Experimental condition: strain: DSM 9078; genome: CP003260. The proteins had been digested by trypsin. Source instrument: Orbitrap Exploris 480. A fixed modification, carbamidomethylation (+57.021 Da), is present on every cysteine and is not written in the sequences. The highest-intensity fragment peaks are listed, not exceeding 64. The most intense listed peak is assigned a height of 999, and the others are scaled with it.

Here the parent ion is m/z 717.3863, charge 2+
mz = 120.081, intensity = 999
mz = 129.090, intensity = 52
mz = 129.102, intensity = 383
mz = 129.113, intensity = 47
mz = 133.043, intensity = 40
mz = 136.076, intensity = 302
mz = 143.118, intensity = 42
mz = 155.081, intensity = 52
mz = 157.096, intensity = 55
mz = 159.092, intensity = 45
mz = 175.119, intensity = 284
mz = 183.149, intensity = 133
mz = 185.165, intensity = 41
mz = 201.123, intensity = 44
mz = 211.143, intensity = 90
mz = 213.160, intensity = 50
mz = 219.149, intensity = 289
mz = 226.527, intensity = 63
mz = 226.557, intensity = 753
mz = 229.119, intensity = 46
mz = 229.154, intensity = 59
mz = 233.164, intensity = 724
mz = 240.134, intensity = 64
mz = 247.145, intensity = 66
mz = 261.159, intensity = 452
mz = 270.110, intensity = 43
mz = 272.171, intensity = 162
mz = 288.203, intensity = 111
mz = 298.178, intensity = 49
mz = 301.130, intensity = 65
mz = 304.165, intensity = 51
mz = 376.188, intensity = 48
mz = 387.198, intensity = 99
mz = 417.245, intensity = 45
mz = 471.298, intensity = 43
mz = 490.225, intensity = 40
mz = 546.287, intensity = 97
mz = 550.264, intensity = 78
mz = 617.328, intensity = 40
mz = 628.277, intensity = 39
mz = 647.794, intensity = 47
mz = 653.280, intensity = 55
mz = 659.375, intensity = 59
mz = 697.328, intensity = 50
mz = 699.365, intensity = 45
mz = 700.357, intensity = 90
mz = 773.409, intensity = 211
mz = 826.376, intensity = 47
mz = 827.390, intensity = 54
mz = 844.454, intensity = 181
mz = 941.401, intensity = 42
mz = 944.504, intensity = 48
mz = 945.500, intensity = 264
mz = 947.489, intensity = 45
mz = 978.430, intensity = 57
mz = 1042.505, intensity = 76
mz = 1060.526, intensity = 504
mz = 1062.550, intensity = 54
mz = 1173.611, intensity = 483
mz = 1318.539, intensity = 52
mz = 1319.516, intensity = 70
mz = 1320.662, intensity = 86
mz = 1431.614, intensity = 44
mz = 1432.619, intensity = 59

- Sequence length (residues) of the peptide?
  Residue count: 12.

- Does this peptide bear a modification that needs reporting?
  No reportable modification.

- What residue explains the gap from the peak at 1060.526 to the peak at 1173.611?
  Taking the difference yields 113.085, in agreement with leucine or isoleucine (L/I), residue mass 113.084.

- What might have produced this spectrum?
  {"IFLDTANLEEIR": "confident, 99%"}

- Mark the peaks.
  m/z 175.12: y1
m/z 288.20: y2
m/z 417.25: y3
m/z 546.29: y4
m/z 659.38: y5
m/z 773.41: y6
m/z 844.45: y7
m/z 945.50: y8
m/z 1060.53: y9
m/z 1173.61: y10
m/z 261.16: b2
m/z 1042.51: y9-H2O
m/z 233.16: a2
m/z 201.12: LD-CO internal
m/z 229.12: LD internal
m/z 376.19: FLD internal
m/z 120.08: immonium F
m/z 129.11: immonium R
Probably co-isolated: FVGVGEKIDDFDEFYPDR, charge 3, m/z 716.67; its peaks: b2 247.15, b3 304.17, y3 387.20, y4 550.26, y5 697.33, y6 826.38, y7 941.40